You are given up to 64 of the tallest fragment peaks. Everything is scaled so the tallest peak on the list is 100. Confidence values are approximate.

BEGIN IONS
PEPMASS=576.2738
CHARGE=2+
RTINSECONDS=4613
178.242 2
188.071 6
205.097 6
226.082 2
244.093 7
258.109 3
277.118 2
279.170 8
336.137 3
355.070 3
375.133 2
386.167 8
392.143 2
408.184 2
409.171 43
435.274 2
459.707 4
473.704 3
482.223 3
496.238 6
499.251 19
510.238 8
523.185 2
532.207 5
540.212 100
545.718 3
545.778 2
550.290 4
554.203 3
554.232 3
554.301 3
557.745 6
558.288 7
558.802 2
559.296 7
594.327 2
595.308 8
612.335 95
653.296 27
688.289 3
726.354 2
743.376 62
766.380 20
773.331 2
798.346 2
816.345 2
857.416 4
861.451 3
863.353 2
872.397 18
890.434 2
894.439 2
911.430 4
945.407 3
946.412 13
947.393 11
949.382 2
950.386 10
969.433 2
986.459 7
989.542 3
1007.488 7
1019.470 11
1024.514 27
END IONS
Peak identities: [(409.17, "y(3) +NEF"), (540.21, "y(4) +M"), (653.30, "y(5) +L"), (766.38, "y(6) +L"), (894.44, "y(7) +Q"), (258.11, "b(3) +GEA"), (386.17, "b(4) +Q"), (499.25, "b(5) +L"), (612.34, "b(6) +L"), (743.38, "b(7) +M"), (857.42, "b(8) +N"), (986.46, "b(9) +E"), (277.12, "y(2)-18"), (392.14, "y(3)-17"), (523.19, "y(4)-17"), (482.22, "b(5)-17"), (594.33, "b(6)-18"), (595.31, "b(6)-17"), (726.35, "b(7)-17"), (969.43, "b(9)-17"), (226.08, "internal-NE-18"), (244.09, "internal-NE"), (375.13, "internal-MNE")]
Interpretation: GEAQLLMNEF
ID confidence: confident, 99%
Close rivals: none
PTMs: none | Elemental formula: C50H78N12O17S | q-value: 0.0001 | Protein: Peptidyl-prolyl cis-trans isomerase FKBP5 (FKBP5, Q13451) | Neutral mass: 1150.533 Da | Order not fixed by the main ion series: G1-A3

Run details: Biological source: Homo sapiens. Conditions of this sample: material: CD34-enriched hematopoietic progenitor cells from mobilized blood; clinical group: benign (no hematological malignancy); extract: HLA class I peptides (W6/32 immunoaffinity); method: nano-LC-MS/MS, Orbitrap Fusion Lumos, CID, positive. Protease digestion: not performed. Fragmentation | CID.